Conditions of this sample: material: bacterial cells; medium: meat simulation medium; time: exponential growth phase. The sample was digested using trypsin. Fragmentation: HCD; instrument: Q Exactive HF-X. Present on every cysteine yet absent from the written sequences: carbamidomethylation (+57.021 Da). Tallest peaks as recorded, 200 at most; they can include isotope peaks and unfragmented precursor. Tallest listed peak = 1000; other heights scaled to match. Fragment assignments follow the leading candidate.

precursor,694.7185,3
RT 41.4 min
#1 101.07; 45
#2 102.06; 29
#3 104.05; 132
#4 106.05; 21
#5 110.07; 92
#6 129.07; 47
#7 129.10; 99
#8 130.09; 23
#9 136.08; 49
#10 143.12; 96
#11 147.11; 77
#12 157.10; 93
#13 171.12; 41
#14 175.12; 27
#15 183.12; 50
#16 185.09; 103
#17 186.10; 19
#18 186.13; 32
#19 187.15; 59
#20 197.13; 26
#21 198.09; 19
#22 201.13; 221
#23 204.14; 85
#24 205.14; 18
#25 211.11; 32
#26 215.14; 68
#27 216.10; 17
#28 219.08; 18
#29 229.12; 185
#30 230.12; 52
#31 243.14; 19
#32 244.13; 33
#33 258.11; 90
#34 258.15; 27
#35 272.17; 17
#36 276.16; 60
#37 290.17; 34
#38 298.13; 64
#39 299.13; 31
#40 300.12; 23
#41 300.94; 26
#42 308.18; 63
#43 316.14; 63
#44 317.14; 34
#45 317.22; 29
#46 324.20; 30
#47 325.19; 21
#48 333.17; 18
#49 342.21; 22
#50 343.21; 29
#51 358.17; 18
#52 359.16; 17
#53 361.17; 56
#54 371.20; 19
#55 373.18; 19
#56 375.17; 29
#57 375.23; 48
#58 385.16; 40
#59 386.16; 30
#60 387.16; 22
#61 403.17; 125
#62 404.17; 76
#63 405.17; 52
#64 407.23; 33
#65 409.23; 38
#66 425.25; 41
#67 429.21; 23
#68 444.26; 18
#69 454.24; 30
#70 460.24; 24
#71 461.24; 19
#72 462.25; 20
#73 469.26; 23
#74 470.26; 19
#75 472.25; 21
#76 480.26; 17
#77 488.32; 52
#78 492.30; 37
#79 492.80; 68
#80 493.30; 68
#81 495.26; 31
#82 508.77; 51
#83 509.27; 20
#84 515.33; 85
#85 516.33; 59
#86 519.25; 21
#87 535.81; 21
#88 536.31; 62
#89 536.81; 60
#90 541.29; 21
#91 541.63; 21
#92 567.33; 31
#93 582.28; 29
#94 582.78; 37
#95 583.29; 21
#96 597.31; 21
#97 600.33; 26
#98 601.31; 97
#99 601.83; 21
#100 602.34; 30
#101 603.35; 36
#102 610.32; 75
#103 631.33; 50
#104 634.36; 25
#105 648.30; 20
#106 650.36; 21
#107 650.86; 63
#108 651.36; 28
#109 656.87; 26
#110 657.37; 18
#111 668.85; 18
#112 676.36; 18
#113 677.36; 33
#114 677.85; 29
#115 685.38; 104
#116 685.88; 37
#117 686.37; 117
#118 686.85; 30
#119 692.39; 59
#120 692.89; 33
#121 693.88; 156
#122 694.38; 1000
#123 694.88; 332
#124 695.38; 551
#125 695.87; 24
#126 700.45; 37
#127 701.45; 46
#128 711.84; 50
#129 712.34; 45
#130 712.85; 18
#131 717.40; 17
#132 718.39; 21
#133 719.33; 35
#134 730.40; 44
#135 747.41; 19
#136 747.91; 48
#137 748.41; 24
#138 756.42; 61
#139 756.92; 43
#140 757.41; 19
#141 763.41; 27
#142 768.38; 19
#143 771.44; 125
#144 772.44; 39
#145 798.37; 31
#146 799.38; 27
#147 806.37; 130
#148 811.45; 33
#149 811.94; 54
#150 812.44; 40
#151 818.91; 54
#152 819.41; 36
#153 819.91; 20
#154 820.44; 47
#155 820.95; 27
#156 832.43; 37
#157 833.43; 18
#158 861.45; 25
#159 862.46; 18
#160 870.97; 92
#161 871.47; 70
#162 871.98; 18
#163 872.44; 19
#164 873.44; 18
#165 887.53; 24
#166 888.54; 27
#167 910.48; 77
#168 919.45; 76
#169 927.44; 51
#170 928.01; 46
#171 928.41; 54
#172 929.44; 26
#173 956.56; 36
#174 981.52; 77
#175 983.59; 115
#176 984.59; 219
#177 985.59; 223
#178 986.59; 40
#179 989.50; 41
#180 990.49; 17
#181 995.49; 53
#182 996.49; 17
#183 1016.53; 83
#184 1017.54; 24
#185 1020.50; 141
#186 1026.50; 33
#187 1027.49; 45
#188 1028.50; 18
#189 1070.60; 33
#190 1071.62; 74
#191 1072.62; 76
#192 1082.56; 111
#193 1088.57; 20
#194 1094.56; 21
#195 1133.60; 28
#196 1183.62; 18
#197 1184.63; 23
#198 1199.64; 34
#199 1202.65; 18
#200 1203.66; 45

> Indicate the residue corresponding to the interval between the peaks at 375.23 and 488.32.
The separation is 113.09, consistent with leucine or isoleucine (L/I) at residue mass 113.08.

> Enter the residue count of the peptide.
It contains 19 residues.

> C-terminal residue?
K (lysine).

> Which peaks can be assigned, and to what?
m/z 201.13: a2
m/z 229.12: b2
m/z 771.44: y7
m/z 129.10: y1-H2O
m/z 870.97: y16 2+
m/z 147.11: y1
m/z 871.47: y16 2+ isotope
m/z 756.42: y14 2+
m/z 276.16: y2
m/z 692.39: y13 2+
m/z 811.94: y15-NH3 2+
m/z 488.32: y4
m/z 747.91: y14-NH3 2+
m/z 375.23: y3
m/z 820.44: y15 2+
m/z 101.07: immonium Q
m/z 756.92: y14 2+ isotope
m/z 425.25: b4-H2O
m/z 812.44: y15-NH3 2+ isotope
m/z 772.44: y7 isotope
m/z 603.35: y5
m/z 956.56: y9
m/z 1199.64: y11
m/z 811.45: y15-H2O 2+
m/z 692.89: y13 2+ isotope
m/z 211.11: b2-H2O
m/z 324.20: b3-H2O
m/z 102.06: a1
m/z 258.15: y2-H2O
m/z 600.33: y11 2+
m/z 656.87: y12 2+
m/z 748.41: y14-NH3 2+ isotope
m/z 1184.63: b11 isotope
m/z 130.09: y1-NH3
m/z 342.21: b3
m/z 757.41: y14 2+ 2nd isotope
m/z 747.41: y14-H2O 2+
m/z 657.37: y12 2+ isotope
m/z 1183.62: b11

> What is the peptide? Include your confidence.
EVLTQQALNEGKPAN[Deamidated]IVEK (prob. 98%)

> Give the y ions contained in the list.
y1, y2, y3, y4, y5, y7, y9, y11, y12, y13, y14, y15 and y16.

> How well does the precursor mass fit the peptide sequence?
Taking 694.7074 as the calculated m/z, the error equals +15.9 ppm.